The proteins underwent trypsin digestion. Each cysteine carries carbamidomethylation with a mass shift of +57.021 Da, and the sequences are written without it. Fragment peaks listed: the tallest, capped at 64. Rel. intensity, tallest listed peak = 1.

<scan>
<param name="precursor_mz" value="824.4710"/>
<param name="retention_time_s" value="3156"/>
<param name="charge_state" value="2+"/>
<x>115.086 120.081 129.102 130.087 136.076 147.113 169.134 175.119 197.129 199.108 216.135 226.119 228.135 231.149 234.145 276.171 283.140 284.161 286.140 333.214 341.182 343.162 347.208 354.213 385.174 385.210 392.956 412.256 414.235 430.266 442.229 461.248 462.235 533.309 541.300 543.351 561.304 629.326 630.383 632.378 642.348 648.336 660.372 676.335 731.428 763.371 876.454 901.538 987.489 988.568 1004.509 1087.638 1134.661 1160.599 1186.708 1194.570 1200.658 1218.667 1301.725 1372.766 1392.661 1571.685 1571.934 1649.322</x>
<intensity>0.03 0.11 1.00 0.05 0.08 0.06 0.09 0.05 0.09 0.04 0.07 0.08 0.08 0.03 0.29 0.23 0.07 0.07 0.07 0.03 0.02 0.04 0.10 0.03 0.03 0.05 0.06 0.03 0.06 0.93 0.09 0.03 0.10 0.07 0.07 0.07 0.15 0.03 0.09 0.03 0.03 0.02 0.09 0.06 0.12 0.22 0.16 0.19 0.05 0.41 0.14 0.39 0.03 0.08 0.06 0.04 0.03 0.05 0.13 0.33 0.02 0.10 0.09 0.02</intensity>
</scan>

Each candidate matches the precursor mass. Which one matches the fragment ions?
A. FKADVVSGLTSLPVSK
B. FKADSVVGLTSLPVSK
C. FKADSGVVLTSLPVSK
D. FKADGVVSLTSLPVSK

A

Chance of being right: 0.99
Matched peaks:
147.113  y1 +K
234.145  y2 +S
333.214  y3 +V
430.266  y4 +P
543.351  y5 +L
630.383  y6 +S
731.428  y7 +T
901.538  y9 +GL
988.568  y10 +S
1087.638  y11 +V
1186.708  y12 +V
1301.725  y13 +D
1372.766  y14 +A
276.171  b2 +FK
347.208  b3 +A
462.235  b4 +D
561.304  b5 +V
660.372  b6 +V
1218.667  b12
129.102  y1-H2O
130.087  y1-NH3
216.135  y2-H2O
412.256  y4-H2O
1200.658  b12-H2O
533.309  a5
632.378  a6
169.134  internal PV-CO
197.129  internal PV
284.161  internal PVS
286.140  internal ADV
385.210  internal ADVV
414.235  internal KADV
120.081  imm F